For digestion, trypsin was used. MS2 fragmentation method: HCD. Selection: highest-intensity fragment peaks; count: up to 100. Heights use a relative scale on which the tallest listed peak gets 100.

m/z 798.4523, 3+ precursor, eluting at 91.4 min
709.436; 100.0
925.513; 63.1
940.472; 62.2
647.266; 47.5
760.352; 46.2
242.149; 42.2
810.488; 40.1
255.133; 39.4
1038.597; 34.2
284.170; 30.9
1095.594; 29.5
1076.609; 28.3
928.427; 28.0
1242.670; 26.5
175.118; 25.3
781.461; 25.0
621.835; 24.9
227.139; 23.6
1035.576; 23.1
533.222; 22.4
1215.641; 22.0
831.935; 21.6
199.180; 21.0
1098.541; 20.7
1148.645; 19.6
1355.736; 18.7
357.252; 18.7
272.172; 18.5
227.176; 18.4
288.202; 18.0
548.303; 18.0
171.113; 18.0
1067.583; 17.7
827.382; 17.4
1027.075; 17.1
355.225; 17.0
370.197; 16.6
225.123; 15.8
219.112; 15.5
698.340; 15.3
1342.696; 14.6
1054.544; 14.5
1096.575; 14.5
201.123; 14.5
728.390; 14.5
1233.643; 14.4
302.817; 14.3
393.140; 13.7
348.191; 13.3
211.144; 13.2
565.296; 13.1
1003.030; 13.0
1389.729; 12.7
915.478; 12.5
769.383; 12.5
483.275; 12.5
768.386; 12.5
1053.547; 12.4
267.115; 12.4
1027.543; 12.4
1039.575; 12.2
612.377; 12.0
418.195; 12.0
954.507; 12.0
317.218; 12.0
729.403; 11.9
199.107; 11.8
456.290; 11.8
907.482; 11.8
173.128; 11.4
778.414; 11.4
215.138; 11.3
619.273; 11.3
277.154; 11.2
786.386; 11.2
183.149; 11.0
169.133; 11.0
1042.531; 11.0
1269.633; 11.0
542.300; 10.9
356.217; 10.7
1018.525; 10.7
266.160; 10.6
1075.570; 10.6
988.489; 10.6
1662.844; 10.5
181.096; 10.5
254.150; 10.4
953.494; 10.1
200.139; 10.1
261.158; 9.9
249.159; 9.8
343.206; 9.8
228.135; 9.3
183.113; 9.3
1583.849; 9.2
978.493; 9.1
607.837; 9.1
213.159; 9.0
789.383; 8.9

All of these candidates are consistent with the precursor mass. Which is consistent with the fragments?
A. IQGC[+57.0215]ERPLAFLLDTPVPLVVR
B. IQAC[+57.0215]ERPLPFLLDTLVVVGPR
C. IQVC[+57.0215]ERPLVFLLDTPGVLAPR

C, IQVC[+57.0215]ERPLVFLLDTPGVLAPR. Matches among the b and y ions: 4 for A, 4 for B and 20 for C.

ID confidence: 99%
Ion assignments:
y1 175.118
y2 272.172
y3 343.206
y4 456.290
y6 612.377
y7 709.436
y7++ 355.225
y8 810.488
y9 925.513
y10 1038.597
y18++ 1027.075
y19++ 1076.609
b2 242.149
b6 786.386
b9 1095.594
b9++ 548.303
b10 1242.670
b10++ 621.835
b11 1355.736
b13 1583.849
y9-H2O 907.482
y19-H2O++ 1067.583
b2-NH3 225.123
b6-H2O 768.386
PGV internal 254.150